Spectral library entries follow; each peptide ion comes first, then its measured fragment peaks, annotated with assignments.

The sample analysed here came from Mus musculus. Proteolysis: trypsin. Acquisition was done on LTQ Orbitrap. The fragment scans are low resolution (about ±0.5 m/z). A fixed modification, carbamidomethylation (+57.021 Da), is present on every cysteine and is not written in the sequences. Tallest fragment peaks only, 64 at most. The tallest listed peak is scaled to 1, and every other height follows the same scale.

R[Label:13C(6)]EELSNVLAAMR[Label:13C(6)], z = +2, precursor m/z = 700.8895
288.38/0.06|366.27/0.05|421.24/0.08 (b3+)
437.29/0.05|441.17/0.05|454.14/0.05 (y4+)
455.23/0.08|476.07/0.06|501.03/0.07
509.44/0.05|524.27/0.05|534.22/0.05 (b4+)
553.33/0.05|556.52/0.05|570.17/0.06
574.41/0.06|578.00/0.12|610.45/0.21
628.33/0.34|629.32/0.09|646.14/0.09
655.09/0.27|656.06/0.12|657.47/0.11
661.79/0.06|663.79/0.14|664.47/0.16
666.41/0.05 (y6+)|668.54/0.06|670.58/0.05
677.24/0.27|678.36/0.21|679.27/0.06
680.53/0.08|681.72/0.12|682.44/0.94
683.52/0.14|684.40/0.15|685.54/0.11
687.03/0.19|688.18/0.10|689.03/0.14
690.65/0.25|691.67/0.80 (prec-H2O++)|692.54/1.00
735.59/0.08|821.86/0.05|824.41/0.05
834.22/0.11 (b7+)|839.47/0.05|858.44/0.05
859.53/0.05|936.29/0.05|947.48/0.14 (b8+)
980.42/0.24 (y9+)|983.64/0.05|1018.45/0.07 (b9+)
1089.47/0.20 (b10+)|1109.61/0.08 (y10+)|1111.29/0.08
1192.73/0.11|1220.47/0.20 (b11+)|1238.06/0.06
1238.70/0.13 (y11+)
Estimated confidence: 99%

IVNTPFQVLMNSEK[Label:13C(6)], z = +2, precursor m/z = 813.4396
427.96/0.14 (b4+)|448.30/0.11|483.19/0.15 (y4+)
575.21/0.10|599.80/0.19 (y10++)|609.39/0.10
614.22/0.30 (y5+)|650.66/0.08|675.38/0.09
683.24/0.07|689.69/0.13|697.11/0.08
698.26/0.50|698.91/0.47|703.31/0.11
707.16/0.35 (y12++)|707.83/0.07|723.29/0.07
727.15/0.24 (y6+)|741.47/0.07|745.21/0.07
755.70/0.09|757.51/0.10|768.67/0.17
770.32/0.21|771.40/0.11|777.40/0.08
778.15/0.11|782.87/0.18|785.27/0.07
786.65/0.17|789.74/0.09|791.30/0.25
792.08/0.23|792.86/0.10|793.56/0.10
794.90/0.18|795.51/0.57|796.27/0.47
797.39/0.11|798.28/0.09|799.07/0.08
800.34/0.33 (b7+)|801.36/0.14 (b7+ iso1)|804.25/0.97 (prec-H2O++)
804.93/0.67|840.72/0.09|881.40/0.09 (b8-H2O+)
882.44/0.09|895.87/0.09|899.24/0.09 (b8+)
950.19/0.10|1012.16/0.14|1071.35/0.10
1076.41/0.11|1117.44/0.15|1118.39/0.17
1198.32/1.00 (y10+)|1199.39/0.33 (y10+ iso1)|1208.57/0.09
1218.23/0.07|1257.36/0.08 (b11+)|1299.47/0.14 (y11+)
1413.38/0.22 (y12+)
Estimated confidence: 99%

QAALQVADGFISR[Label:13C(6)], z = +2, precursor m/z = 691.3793
268.24/0.03 (y2+)|367.16/0.02 (b4-NH3+)|379.14/0.02
381.24/0.03 (y3+)|384.29/0.01|462.34/0.01
482.37/0.01|492.35/0.04|495.08/0.05
500.05/0.02|510.27/0.03 (y4-H2O+)|528.36/0.02 (y4+)
534.39/0.01|569.29/0.04|577.24/0.04
585.45/0.10 (y5+)|593.56/0.02|594.29/0.08 (b6-NH3+)
611.46/0.03 (b6+)|613.41/0.02|618.76/0.02
619.60/0.01|637.22/0.02|645.76/0.04
646.51/0.08|647.62/0.07|648.50/0.16
651.49/0.01|654.23/0.01|655.14/0.09
656.13/0.01|661.18/0.02|664.12/0.03
665.05/0.03|665.78/0.02|667.04/0.03
668.18/0.03|669.23/0.04|670.20/0.06
672.74/0.10|673.59/0.18|674.53/0.05
675.64/0.01|677.70/0.01|679.23/0.02
682.36/1.00 (prec-H2O++)|683.35/0.01|700.36/0.06 (y6+)
769.32/0.01|770.75/0.03|771.48/0.24 (y7+)
779.58/0.02|797.46/0.03 (b8+)|837.30/0.02
870.51/0.17 (y8+)|981.56/0.03 (y9-NH3+)|983.59/0.01
984.33/0.02|998.66/0.10 (y9+)|1001.47/0.02
1097.43/0.02|1111.65/0.05 (y10+)|1114.57/0.03 (b11+)
1182.56/0.03 (y11+)
Estimated confidence: 99%

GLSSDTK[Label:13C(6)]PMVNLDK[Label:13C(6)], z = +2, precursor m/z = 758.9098
270.28/0.08|309.17/0.07|373.16/0.07
381.09/0.10 (y3+)|459.93/0.07 (b5+)|478.27/0.11
495.17/0.16 (y4+)|499.50/0.07|522.33/0.07
525.02/0.11|543.08/0.15 (b6-H2O+)|561.13/0.08 (b6+)
586.29/0.09|612.67/0.07|629.38/0.10
630.22/0.24 (y11++)|635.99/0.06|647.87/0.07
659.21/0.07|667.15/0.08 (a7+)|668.46/0.14
673.59/0.56 (y12++)|674.35/0.41|677.32/0.17 (b7-H2O+)
680.31/0.07|682.08/0.10|686.35/0.21
692.14/0.08|695.26/0.22 (b7+)|709.88/0.07
715.24/0.16|716.29/0.16|721.56/0.10
722.31/0.12|725.90/0.08|729.15/0.14
730.51/0.09 (y13++)|736.24/0.14|738.47/0.07
740.32/0.84|741.21/0.41|742.02/0.14
746.54/0.21|749.58/0.42 (prec-H2O++)|750.28/0.13
805.30/0.10 (y7-NH3+)|822.30/1.00 (y7+)|823.38/0.50 (y7+ iso1)
863.99/0.12|877.55/0.16|956.54/0.21 (y8+)
957.42/0.10 (y8+ iso1)|972.38/0.09|1004.09/0.08
1022.01/0.16|1022.74/0.15|1023.40/0.18
1057.22/0.51 (y9+)|1058.66/0.09|1136.42/0.09 (b11+)
1172.50/0.09 (y10+)|1249.19/0.33|1364.45/0.15 (b13+)
1365.39/0.09 (b13+ iso1)
Estimated confidence: 99%

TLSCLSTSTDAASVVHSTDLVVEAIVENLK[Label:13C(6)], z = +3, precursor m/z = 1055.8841
608.43/0.22 (y5+)|646.11/0.11|721.44/0.15 (y6+)
745.22/0.13|777.24/0.11|792.56/0.13 (y7+)
837.05/0.16 (y15++)|886.85/0.26 (y16++)|907.07/0.14
921.38/0.14 (y8+)|943.76/0.27|948.45/0.14
949.85/0.17|951.40/0.11 (b9+)|972.05/0.16
978.42/0.12|979.22/0.28|996.92/0.15
1006.15/0.14|1015.81/0.15|1020.53/0.41 (y9+)
1021.47/0.14 (y9+ iso1)|1024.31/0.13 (b20++)|1033.82/0.15
1034.66/0.14|1037.78/0.13|1038.43/0.37
1040.72/0.19|1044.22/0.20|1064.20/0.18
1108.02/0.31 (y21++)|1108.99/0.11|1116.11/0.17
1119.59/0.23 (y10+)|1158.68/0.37 (y22++)|1202.56/0.51 (y23++)
1214.29/0.19 (b24-H2O++)|1223.11/0.14 (b24++)|1223.78/0.22
1235.36/0.15|1244.02/0.15|1252.74/0.16 (y24++)
1253.53/0.28|1270.43/0.30|1279.58/0.20 (b25++)
1280.43/0.12|1287.53/0.16|1294.83/0.22
1296.06/1.00 (y25++)|1296.87/0.71|1320.09/0.12
1320.90/0.15|1328.96/0.22|1329.71/0.36
1352.84/0.34 (y26++)|1393.89/0.32 (b27++)|1432.73/0.12 (y27++)
1433.90/0.39|1476.13/0.35 (y28++)|1476.90/0.26
1477.50/0.12|1488.61/0.14|1508.22/0.15
1521.84/0.14
Estimated confidence: 99%

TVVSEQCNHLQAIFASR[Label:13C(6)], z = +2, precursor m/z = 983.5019
339.32/0.12|486.18/0.75 (y4+)|487.17/0.13 (y4+ iso1)
599.29/0.34 (y5+)|661.96/0.08 (y11++)|670.27/0.56 (y6+)
671.38/0.15 (y6+ iso1)|717.03/0.35|717.65/0.22
780.19/0.09 (y7-H2O+)|781.24/0.25 (y7-NH3+ or y13-H2O++)|782.13/0.11
790.54/0.10 (y13++)|798.31/0.79 (y7+)|799.42/0.18 (y7+ iso1)
825.16/0.27|825.80/0.14|833.92/1.00 (y14++)
874.62/0.21|883.47/0.95 (y15++)|910.91/0.12
911.59/0.54 (y8+)|912.52/0.23 (y8+ iso1)|929.01/0.12
933.39/0.08 (y16++)|938.37/0.08|940.36/0.20
941.29/0.09|957.23/0.08|961.32/0.22
962.11/0.14|965.66/0.42|966.52/0.54
967.35/0.10|974.56/0.25 (prec-H2O++)|975.39/0.07
1011.29/0.14|1037.29/0.10 (b9-H2O+)|1048.42/0.46 (y9+)
1049.46/0.13 (y9+ iso1)|1055.22/0.28 (b9+)|1056.30/0.12 (b9+ iso1)
1128.36/0.08|1150.36/0.12 (b10-H2O+)|1151.34/0.11
1162.34/0.38 (y10+)|1163.38/0.17 (y10+ iso1)|1168.25/0.50 (b10+)
1169.30/0.15 (b10+ iso1)|1295.87/0.07|1296.48/0.38 (b11+)
1297.41/0.16 (b11+ iso1)|1322.38/0.38 (y11+)|1323.51/0.24 (y11+ iso1)
1367.39/0.23 (b12+)|1368.44/0.10 (b12+ iso1)|1433.51/0.08 (y12-NH3+)
1450.40/0.19 (y12+)|1480.47/0.63 (b13+)|1481.42/0.32 (b13+ iso1)
1627.55/0.21 (b14+)|1628.49/0.15 (b14+ iso1)|1666.65/0.15 (y14+)
1698.63/0.16 (b15+)
Estimated confidence: 99%